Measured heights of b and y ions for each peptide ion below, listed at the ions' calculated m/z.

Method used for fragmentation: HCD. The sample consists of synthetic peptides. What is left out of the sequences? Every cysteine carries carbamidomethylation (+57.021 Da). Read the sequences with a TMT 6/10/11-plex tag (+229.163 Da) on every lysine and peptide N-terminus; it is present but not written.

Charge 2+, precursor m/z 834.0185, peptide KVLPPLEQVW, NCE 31
682.4393 / 10000 b8^2
799.5806 / 5298 b3
618.4100 / 3799 b7^2
731.9735 / 3000 b9^2
868.4564 / 1600 y7
686.4965 / 1500 b2
553.8887 / 1400 b6^2
1235.8127 / 1200 b7
205.0972 / 700 y1
587.4281 / 700 b1
304.1656 / 600 y2
1106.7701 / 600 b6
1363.8713 / 600 b8
896.6334 / 200 b4
497.3467 / 100 b5^2

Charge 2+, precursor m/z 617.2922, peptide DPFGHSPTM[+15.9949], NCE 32
364.1537 / 10000 y3
870.4307 / 9800 b6
783.3987 / 8398 b5
646.3398 / 6899 b4
345.1971 / 6602 b1
435.7190 / 4700 b6^2
267.1009 / 3501 y2
451.1857 / 3101 y4
392.2030 / 2800 b5^2
166.0532 / 2700 y1
589.3184 / 1801 b3
484.2454 / 1700 b7^2
534.7692 / 1700 b8^2
889.3873 / 800 y8
442.2499 / 300 b2
588.2446 / 300 y5
645.2661 / 200 y6
1068.5311 / 100 b8

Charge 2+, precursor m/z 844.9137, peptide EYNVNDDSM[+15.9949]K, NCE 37
359.2128 / 10000 b1
636.3190 / 8398 b3
1079.4843 / 5298 b7
522.2761 / 4900 b2
964.4573 / 4800 b6
376.2757 / 4700 y1
735.3875 / 3899 b4
849.4304 / 1899 b5
610.3431 / 1700 y3
1166.5164 / 1400 b8
725.3701 / 800 y4
954.4400 / 600 y6
840.3970 / 300 y5
1053.5084 / 200 y7
1313.5518 / 200 b9
1330.6146 / 200 y9

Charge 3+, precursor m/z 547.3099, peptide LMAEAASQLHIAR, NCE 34
674.3745 / 10000 b4
496.2990 / 9800 y4
745.4116 / 8901 b5
609.3831 / 6001 y5
824.4737 / 5298 y7
816.4487 / 3999 b6
545.3318 / 3701 b3
359.2401 / 3401 y3
737.4417 / 3301 y6
248.6532 / 3000 y4^2
246.1561 / 2300 y2
412.7405 / 2200 y7^2
895.5108 / 2200 y8
305.1952 / 1801 y5^2
903.4807 / 1700 b7
175.1190 / 1600 y1
474.2948 / 1400 b2
641.3448 / 1300 b10^2
1031.5393 / 1300 b8
343.2543 / 1200 b1
448.2591 / 1200 y8^2
1144.6234 / 1000 b9
966.5479 / 800 y9
697.8868 / 700 b11^2
733.4053 / 700 b12^2
483.7776 / 500 y9^2
369.2245 / 400 y6^2
649.3377 / 400 y12^2

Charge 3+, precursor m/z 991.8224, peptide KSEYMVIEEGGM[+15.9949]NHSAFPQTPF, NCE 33
263.1390 / 10000 y2
598.8411 / 3899 b6^2
549.3069 / 3101 b5^2
364.1867 / 2000 y3
655.3831 / 2000 b7^2
719.9044 / 1801 b8^2
1193.0846 / 1500 b17^2
483.7867 / 1100 b4^2
784.4257 / 1100 b9^2
1119.5504 / 1100 b16^2
589.2980 / 900 y5
1196.6749 / 900 b6
402.2550 / 700 b3^2
841.4472 / 700 b11^2
1084.0319 / 700 b15^2
1097.6066 / 700 b5
587.4281 / 600 b1
971.9864 / 600 b13^2
1040.5159 / 600 b14^2
1309.7590 / 500 b7
803.5027 / 400 b3
812.9365 / 400 b10^2
166.0863 / 300 y1
736.3665 / 300 y6
914.9649 / 300 b12^2
966.5660 / 300 b4
1438.8016 / 300 b8
1031.4945 / 200 y9
1305.6403 / 200 b19^2
1567.8442 / 200 b9
674.4601 / 100 b2

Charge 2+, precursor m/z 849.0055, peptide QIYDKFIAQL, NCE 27
783.4583 / 10000 b9^2
683.9104 / 7500 b7^2
719.4290 / 6099 b8^2
749.4031 / 3301 b4
948.6080 / 2600 y6
627.3683 / 2200 b6^2
358.2288 / 2000 b1
471.3128 / 1300 b2
553.8342 / 900 b5^2
1226.6982 / 800 y8
1339.7823 / 700 y9
634.3762 / 600 b3
260.1605 / 400 y2
1063.6349 / 400 y7
331.1976 / 300 y3
1437.8506 / 300 b8
591.3501 / 200 y5
1106.6610 / 200 b5
1366.8135 / 200 b7

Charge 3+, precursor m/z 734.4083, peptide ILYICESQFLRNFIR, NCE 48
456.3383 / 10000 b2
175.1190 / 9702 y1
343.2543 / 8999 b1
619.4017 / 7402 b3
732.4857 / 1899 b4
549.3143 / 1400 y4
435.2714 / 1100 y3
288.2030 / 900 y2
590.8329 / 500 y9^2
892.5164 / 400 b5
735.3695 / 200 y11^2
1021.5590 / 200 b6
409.7534 / 100 y6^2
1108.5909 / 100 b7

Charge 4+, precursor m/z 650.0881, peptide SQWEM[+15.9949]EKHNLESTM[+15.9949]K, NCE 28
548.9450 / 10000 b9^3
586.6397 / 10000 b10^3
376.2757 / 5000 y1
523.3112 / 5000 y2
658.6646 / 5000 b12^3
711.3909 / 5000 y4
510.9307 / 2500 b8^3
624.3588 / 2500 y3
840.4334 / 2500 y5

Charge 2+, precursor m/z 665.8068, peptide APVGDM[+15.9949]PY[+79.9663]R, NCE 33
669.3769 / 10000 b5
301.2073 / 9199 b1
662.2368 / 4199 y4
175.1190 / 2000 y1
1030.4064 / 2000 y8
515.2014 / 1000 y3
816.4123 / 1000 b6
497.3285 / 900 b3
515.7068 / 800 y8^2
554.3500 / 400 b4
834.2852 / 400 y6
1156.4948 / 300 b8
398.2601 / 200 b2

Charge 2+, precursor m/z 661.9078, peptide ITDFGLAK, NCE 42
559.3289 / 10000 b3
343.2543 / 7402 b1
376.2757 / 7300 y1
447.3128 / 5601 y2
763.4188 / 3201 b5
764.4868 / 3000 y5
617.4184 / 2600 y4
444.3019 / 2100 b2
980.5614 / 1600 y7
876.5028 / 1400 b6
706.3973 / 1300 b4
879.5137 / 800 y6
560.3969 / 700 y3
947.5400 / 700 b7

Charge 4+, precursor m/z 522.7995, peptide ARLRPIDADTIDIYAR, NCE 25
637.3304 / 10000 y5
669.8882 / 7998 b10^2
522.9649 / 7900 b12^3
446.9279 / 4299 b10^3
409.2194 / 4199 y3
783.9437 / 3899 b12^2
413.2453 / 3701 b9^3
619.3644 / 2100 b9^2
351.2240 / 2000 b7^3
484.6226 / 2000 b11^3
726.4302 / 1200 b11^2
750.4145 / 900 y6
851.4622 / 800 y7
246.1561 / 700 y2
1037.5262 / 600 y9
175.1190 / 500 y1
261.6554 / 500 y4^2
526.3323 / 500 b7^2
840.4857 / 500 b13^2
560.6596 / 400 b13^3
375.7109 / 300 y6^2
319.1689 / 200 y5^2
561.8509 / 200 b8^2
615.0140 / 200 b14^3
205.1133 / 100 y3^2
426.2347 / 100 y7^2
966.4891 / 100 y8

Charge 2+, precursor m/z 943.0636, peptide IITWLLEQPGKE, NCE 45
343.2543 / 10000 b1
557.3860 / 6299 b3
659.3926 / 6299 y4
456.3383 / 5000 b2
743.4653 / 2700 b4
856.5494 / 2300 b5
562.3398 / 1300 y3
505.3183 / 700 y2
969.6335 / 600 b6
787.4511 / 500 y5
1098.6760 / 400 b7
916.4937 / 300 y6
1029.5778 / 200 y7